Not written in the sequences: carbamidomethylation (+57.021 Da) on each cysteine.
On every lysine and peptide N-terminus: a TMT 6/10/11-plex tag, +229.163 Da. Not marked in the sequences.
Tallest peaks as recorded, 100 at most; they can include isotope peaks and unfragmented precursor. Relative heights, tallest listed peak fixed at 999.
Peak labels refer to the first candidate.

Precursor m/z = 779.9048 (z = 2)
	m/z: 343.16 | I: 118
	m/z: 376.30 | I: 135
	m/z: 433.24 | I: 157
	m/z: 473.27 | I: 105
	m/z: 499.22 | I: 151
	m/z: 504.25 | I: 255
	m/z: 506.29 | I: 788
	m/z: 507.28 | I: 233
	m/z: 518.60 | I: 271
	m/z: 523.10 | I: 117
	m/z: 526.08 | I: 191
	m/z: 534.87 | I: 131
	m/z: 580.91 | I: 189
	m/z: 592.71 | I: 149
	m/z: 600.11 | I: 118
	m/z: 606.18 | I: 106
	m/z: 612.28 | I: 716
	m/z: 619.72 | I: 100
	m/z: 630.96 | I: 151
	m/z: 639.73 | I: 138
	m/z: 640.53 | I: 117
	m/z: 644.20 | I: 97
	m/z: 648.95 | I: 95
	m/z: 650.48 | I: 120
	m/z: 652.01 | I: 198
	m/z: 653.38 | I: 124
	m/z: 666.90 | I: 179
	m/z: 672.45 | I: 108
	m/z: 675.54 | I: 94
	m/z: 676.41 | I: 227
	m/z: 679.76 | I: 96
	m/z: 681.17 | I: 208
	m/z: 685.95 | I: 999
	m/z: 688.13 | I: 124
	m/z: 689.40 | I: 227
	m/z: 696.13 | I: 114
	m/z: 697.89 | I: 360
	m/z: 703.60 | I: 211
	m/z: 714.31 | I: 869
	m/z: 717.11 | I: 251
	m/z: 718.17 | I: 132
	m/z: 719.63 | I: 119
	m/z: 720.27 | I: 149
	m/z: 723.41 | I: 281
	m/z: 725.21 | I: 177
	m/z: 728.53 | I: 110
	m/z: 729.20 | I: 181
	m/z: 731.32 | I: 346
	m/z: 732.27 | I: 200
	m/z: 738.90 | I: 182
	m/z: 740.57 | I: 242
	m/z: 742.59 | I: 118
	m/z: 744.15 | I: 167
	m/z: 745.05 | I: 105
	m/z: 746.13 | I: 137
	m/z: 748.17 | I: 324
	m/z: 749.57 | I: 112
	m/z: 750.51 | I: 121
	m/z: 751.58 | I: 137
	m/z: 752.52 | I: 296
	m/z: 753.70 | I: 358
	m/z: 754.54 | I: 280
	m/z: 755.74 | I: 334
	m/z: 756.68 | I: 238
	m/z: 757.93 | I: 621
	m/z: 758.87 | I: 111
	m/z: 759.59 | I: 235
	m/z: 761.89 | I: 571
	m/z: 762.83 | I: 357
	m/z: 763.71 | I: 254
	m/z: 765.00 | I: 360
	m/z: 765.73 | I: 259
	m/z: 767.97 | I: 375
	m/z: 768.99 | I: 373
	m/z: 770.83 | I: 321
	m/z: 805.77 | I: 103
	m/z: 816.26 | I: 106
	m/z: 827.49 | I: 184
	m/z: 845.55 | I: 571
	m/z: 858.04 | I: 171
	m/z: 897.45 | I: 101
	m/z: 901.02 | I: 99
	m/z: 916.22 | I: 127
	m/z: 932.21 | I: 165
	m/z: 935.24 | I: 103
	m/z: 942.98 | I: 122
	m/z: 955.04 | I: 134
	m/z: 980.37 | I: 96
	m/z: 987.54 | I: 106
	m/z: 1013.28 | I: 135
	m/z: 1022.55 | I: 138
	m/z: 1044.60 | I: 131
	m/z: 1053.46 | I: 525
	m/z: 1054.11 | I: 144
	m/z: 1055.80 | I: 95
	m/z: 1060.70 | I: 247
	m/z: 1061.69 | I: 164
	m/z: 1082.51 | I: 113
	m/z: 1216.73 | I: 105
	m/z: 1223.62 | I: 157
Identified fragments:
  499.22 y4
  714.31 y6 +SQ
  1053.46 y9 +PEL
  1216.73 y10 +Y
  343.16 b1 +L
  506.29 b2 +Y
  845.55 b5 +PEL
  1060.70 b7 +SQ
  1223.62 b8 +Y
  827.49 y7 or b5-H2O
  770.83 p-H2O++
  507.28 b2 13C
  1061.69 b7 13C
Likeliest peptide: LYPELSQYM[Oxidation]GL
Estimated probability: 0.99
Precursor error: -0.1 ppm
Explained intensity: 20%
Bonds covered: 5 of 10
From protein: Syntenin-1 (SDCBP, O00560)
Neutral mass: 1557.795 Da
Cleavage: one end was not made by the enzyme

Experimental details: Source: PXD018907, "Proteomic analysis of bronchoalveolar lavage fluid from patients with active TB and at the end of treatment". The material is from Homo sapiens. Exploratory study of the host proteome in bronchoalveolar lavage fluid supernatant from tuberculosis patients, comparing active pretreatment TB cases with clinically cured patients at the end of standard 6-month therapy (one of whom later relapsed). All ten patient samples were multiplexed in a single TMT 10-plex set and fractionated into 10 fractions before LC-MS. Experimental condition: material: bronchoalveolar lavage fluid supernatant; mixed groups: active TB pretreatment and end of treatment in one TMT set; extract: albumin and IgG depleted, C18 StageTip fractionated peptides; fraction: fraction 4. Proteins were digested with trypsin. Fragment spectra were generated by CID and measured on Orbitrap Fusion Lumos. Fragment tolerance: 0.5 m/z.